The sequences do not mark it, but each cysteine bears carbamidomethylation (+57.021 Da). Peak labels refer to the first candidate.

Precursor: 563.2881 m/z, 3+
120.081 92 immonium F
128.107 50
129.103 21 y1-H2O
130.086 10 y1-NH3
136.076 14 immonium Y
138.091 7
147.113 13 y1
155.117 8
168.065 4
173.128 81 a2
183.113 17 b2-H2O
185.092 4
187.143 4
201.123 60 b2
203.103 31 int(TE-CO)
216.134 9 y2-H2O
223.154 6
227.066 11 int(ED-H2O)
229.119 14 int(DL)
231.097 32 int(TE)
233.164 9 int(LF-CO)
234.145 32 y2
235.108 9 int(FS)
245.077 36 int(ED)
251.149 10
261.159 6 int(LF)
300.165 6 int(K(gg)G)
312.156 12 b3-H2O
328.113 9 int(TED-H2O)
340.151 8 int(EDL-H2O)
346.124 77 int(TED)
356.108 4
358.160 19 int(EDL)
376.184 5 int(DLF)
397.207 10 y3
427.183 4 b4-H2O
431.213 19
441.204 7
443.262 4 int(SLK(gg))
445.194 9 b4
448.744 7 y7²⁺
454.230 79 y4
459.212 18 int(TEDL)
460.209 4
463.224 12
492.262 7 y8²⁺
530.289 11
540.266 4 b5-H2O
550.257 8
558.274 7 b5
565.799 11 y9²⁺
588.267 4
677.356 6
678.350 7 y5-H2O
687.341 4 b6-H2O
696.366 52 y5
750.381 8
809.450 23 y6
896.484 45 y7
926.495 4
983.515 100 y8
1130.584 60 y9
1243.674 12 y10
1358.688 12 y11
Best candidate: VTEDLFSSLK(gg)GYSK 0.99
Mods: a diglycine remnant of ubiquitin on K10
Monoisotopic mass: 1686.8465 Da
Share of listed intensity explained: 86%
Organism: Mus musculus
Observed mass: 1686.842 Da

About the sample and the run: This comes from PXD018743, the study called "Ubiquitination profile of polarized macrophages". Sample: Mus musculus. Conditions of this sample: material: macrophages; treatment: interleukin-4; extract: K-ε-GG ubiquitin remnant peptide enrichment. Enzymatic digestion was performed using trypsin. Acquisition details: instrument Q Exactive, fragmentation HCD.